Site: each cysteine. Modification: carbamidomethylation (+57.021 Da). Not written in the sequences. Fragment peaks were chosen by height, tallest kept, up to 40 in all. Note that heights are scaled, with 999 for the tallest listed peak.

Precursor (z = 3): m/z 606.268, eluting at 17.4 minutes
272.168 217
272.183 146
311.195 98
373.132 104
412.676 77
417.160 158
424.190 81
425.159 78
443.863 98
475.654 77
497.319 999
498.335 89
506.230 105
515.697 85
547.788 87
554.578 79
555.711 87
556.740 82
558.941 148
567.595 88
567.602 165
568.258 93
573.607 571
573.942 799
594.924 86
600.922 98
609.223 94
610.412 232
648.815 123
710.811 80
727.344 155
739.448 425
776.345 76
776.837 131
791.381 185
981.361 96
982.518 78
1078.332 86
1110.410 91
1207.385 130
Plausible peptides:
#1 HQASDS[Phospho]ENEELPKPR: more likely than not, 75%
#2 HQAS[Phospho]DSENEELPKPR: less likely, 20%
The doubt is over which residue is modified.
Taxon: Homo sapiens | Measured neutral mass: 1815.782 Da
Fragment matches for the leading candidate:
497.32	y(4)
573.94	precursor-H3PO4^3+ isotope
573.61	precursor-H3PO4^3+
739.45	y(6)
610.41	y(5)
272.17	y(2)
791.38	y(14)-H3PO4^2+
727.34	y(13)-H3PO4^2+
1207.39	b(10)
373.13	internal ENE
1078.33	b(9)
424.19	b(4)
982.52	y(8)
776.35	y(13)^2+

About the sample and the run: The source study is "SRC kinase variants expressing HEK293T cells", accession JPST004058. Organism of origin: Homo sapiens. Recorded for this sample: strain: HEK293T; material: cell lysate; extract: TiO2 phosphopeptide enrichment; genotype: GFP only (control). For digestion, trypsin was used.